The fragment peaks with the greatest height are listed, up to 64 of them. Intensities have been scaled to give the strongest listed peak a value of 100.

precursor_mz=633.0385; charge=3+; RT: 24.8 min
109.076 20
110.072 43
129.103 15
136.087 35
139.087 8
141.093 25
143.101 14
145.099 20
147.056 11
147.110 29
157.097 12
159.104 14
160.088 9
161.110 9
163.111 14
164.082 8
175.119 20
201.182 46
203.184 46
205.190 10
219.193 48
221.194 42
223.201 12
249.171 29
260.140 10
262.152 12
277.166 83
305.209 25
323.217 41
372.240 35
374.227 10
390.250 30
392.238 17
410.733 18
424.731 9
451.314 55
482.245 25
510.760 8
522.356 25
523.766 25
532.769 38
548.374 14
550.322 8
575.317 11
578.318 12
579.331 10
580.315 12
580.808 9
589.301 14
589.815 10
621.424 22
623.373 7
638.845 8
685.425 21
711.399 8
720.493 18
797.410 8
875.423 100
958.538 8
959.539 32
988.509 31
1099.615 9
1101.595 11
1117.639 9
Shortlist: {"YK[iTRAQ8plex]DHDTIVVAK[iTRAQ8plex]": "near certain"}
Modified residues: an iTRAQ 8-plex tag on K2 and an iTRAQ 8-plex tag on K11; Molecular formula: C72[13C]14H141N21[15N]2O24; Monoisotopic mass: 1896.0930 Da; Precursor mass error: +0.3 ppm; Share of listed intensity explained: 20%; Taxon: Penaeus vannamei; Measured neutral mass: 1896.094 Da
Annotation: 110.072 imm(H) | 424.731 b4^2 | 451.314 y1 | 482.245 b5^2 | 522.356 y2 | 523.766 b6-18^2 | 532.769 b6^2 | 621.424 y3 | 638.845 b8^2 | 711.399 b3 | 720.493 y4

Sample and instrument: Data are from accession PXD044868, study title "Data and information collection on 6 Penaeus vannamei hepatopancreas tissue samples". Sample species: Penaeus vannamei. The proteins underwent trypsin digestion. The instrument in this experiment was Q Exactive HF.